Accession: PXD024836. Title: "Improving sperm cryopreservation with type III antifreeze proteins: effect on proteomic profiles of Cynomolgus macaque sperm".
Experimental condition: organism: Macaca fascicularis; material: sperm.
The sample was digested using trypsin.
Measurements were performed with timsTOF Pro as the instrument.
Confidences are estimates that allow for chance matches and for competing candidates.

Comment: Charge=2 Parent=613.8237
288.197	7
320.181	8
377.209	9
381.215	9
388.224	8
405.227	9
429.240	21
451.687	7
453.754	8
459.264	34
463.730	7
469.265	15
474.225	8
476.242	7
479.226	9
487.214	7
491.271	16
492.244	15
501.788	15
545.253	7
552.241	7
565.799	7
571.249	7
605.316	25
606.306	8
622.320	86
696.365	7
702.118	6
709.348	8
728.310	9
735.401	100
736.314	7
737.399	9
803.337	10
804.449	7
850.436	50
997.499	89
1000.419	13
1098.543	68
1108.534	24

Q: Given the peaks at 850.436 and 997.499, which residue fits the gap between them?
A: A residue mass of 147.068, that of phenylalanine (F), matches the observed gap of 147.063.

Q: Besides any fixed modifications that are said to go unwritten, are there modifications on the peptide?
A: No modification to report.

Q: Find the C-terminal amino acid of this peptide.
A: It is arginine (R).

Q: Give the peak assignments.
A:
388.224  y3
459.264  y4
622.320  y5
735.401  y6
850.436  y7
997.499  y8
1098.543  y9
377.209  b3
492.244  b4
474.225  b4-H2O
605.316  precursor-NH3++

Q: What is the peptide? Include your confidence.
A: KTFDLYANVR (firm, 99%)

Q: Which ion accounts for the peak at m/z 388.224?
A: The signal at m/z 388.224 is annotated y3: the last 3 residues (NVR), charge 1+.

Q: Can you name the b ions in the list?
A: b3 and b4.

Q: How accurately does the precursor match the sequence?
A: Calculated m/z 613.8300 implies an error of -10.3 ppm.

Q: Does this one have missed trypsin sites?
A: 1 skipped, after K1.